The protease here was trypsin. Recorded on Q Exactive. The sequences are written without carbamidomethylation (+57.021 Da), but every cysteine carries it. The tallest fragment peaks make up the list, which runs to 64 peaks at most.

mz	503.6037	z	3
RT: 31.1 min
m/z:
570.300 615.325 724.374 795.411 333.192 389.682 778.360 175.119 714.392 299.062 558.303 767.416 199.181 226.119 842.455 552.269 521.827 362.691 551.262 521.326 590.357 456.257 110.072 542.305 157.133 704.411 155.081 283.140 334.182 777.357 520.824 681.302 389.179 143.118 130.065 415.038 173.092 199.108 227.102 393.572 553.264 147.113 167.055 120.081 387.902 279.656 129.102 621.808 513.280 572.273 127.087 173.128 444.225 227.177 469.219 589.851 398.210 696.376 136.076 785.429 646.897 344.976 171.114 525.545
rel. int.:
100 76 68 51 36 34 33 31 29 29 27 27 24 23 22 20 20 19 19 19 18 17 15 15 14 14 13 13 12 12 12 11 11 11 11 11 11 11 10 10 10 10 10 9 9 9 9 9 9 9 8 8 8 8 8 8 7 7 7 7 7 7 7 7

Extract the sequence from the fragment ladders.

Charge 3+ and m/z 503.6037 put the neutral mass of the precursor at 1507.789 Da.

We read the y series from the C-terminus, starting from water plus a proton (19.018):
y1 147.113: +128.095 = K
y2 333.192: +186.079 = W
y4 558.303: +225.111 = perhaps P + Q (order unknown)
y5 615.325: +57.022 = G
y6 714.392: +99.067 = V
y7 785.429: +71.037 = A
y8 842.455: +57.026 = G
Last y ion to MH+: 666.34 = a gap (residues unknown)

b fragments, read from the N-terminus, starting with one proton (1.007):
b 456.257: +455.250 = a gap (residues unknown)
b 513.280: +57.023 = G
b 570.300: +57.020 = G
b 724.374: +154.074 = perhaps G + P (order unknown)
b 795.411: +71.037 = A

Joining the ladders at b 570.300 and y 842.455: 97.05 = P

Sequence with mass gaps: {455.250}GGPGAVG{225.111}WK.

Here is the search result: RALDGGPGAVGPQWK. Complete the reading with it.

455.250 Da is RALD, whose residues add up to 455.249.
225.111 Da is PQ, whose residues add up to 225.111.
Total: 1507.790 Da calculated, 1507.789 Da from the precursor.

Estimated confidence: 99%
Fragment annotation:
570.300,b(6)
615.325,y(5)
724.374,b(8)
795.411,b(9)
333.192,y(2)
714.392,y(6)
558.303,y(4)
767.416,a(9)
226.119,PQ internal
842.455,y(8)
362.691,b(8)++
456.257,b(4)
542.305,a(6)
155.081,GP internal
283.140,GPQ internal
334.182,b(7)++
143.118,AV-CO internal
147.113,y(1)
279.656,y(4)++
129.102,y(1)-H2O
513.280,b(5)
127.087,GP-CO internal
444.225,y(3)-NH3
469.219,GPQW internal
398.210,b(9)++
696.376,a(8)
785.429,y(7)
171.114,AV internal